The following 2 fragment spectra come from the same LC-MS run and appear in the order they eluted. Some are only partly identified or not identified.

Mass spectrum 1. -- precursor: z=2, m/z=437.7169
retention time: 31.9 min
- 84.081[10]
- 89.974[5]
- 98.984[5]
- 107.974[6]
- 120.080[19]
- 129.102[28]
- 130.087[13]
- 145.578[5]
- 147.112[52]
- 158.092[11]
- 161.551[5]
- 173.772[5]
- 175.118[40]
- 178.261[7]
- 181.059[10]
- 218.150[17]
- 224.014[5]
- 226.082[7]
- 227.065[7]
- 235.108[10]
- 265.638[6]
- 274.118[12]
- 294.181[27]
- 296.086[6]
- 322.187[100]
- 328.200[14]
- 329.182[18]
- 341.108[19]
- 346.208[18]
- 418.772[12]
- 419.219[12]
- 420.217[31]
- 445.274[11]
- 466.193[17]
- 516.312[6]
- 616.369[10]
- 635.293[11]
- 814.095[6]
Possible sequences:
1. EDNAVQAK (95%)
Share of listed intensity explained: 35% | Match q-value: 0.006
Annotation: 84.081: immonium K-17; 129.102: y(1)-18; 130.087: y(1)-17; 147.112: y(1); 218.150: y(2); 227.065: b(2)-18; 328.200: y(3)-18; 329.182: y(3)-17; 341.108: b(3)-18; 346.208: y(3); 445.274: y(4); 516.312: y(5)

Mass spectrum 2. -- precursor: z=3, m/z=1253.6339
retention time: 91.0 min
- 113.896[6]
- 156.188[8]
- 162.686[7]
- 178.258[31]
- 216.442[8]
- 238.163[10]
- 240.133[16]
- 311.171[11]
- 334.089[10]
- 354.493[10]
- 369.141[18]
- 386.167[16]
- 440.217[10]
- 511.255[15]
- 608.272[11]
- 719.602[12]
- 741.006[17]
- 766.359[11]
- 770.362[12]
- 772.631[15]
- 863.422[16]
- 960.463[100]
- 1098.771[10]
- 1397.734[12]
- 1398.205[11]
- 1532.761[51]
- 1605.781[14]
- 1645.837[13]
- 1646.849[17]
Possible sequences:
1. QEQAPAAAEAPAATPAAAPASAAVLPTNFLPPPQHNDR (60%)
Annotation: 240.133: internal APA; 311.171: internal APAA; 369.141: b(3)-17; 386.167: b(3); 440.217: internal PAAAE; 608.272: b(6)-17; 766.359: y(6); 960.463: y(8); 1532.761: y(13); 1645.837: y(14); 1646.849: y(14) 13C

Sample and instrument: Sample details: organism: Saccharomyces cerevisiae. Proteins were proteolysed with trypsin. The peptide ions were fragmented by HCD.